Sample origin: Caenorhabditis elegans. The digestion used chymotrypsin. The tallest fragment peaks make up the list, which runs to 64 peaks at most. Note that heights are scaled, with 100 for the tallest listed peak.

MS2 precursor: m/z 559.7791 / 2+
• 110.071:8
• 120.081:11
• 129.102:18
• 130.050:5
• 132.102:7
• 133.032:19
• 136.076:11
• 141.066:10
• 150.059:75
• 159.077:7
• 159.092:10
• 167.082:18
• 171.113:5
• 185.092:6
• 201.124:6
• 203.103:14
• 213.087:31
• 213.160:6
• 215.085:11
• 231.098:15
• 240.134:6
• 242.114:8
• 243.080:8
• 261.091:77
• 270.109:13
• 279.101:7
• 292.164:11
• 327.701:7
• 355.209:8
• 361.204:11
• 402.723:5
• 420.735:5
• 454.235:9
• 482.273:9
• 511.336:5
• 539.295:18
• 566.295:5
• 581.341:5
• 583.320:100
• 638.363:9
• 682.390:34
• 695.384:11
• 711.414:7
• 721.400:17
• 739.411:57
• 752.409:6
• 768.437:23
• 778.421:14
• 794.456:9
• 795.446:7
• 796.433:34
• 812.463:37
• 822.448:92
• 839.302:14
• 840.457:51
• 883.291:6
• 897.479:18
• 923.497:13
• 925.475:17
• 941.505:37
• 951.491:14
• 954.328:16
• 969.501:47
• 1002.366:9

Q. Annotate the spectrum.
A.
ion	m/z
y1+ +M	150.06
y2+ +E	279.10
b3+ +TPR	355.21
b5+ +LD	583.32
b5++	292.16
b6+ +V	682.39
b7+ +G	739.41
b8+ +T	840.46
b8++	420.74
b9+ +E	969.50
y2-H2O+	261.09
b5-NH3+	566.30
b7-H2O+	721.40
b7-H2O++	361.20
b8-H2O+	822.45
b9-H2O+	951.49
a2+	171.11
a7+	711.41
a8+	812.46
a9+	941.51
int. GT-H2O	141.07
int. GT	159.08
int. TE-CO	203.10
int. TE-H2O	213.09
int. TE	231.10
int. PRLD	482.27
int. PRLDV	581.34
int. PRLDVG	638.36

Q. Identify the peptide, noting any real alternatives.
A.
1. TPRLDVGTEM: near certain

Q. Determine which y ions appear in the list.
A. y1 and y2.

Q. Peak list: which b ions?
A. b3, b5, b6, b7, b8 and b9.

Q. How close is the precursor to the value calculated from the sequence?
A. Calculated m/z 559.7792 implies an error of -0.1 ppm.

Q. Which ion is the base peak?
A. Identity of m/z 583.320: b5+ - the first 5 residues (TPRLD), charge 1+.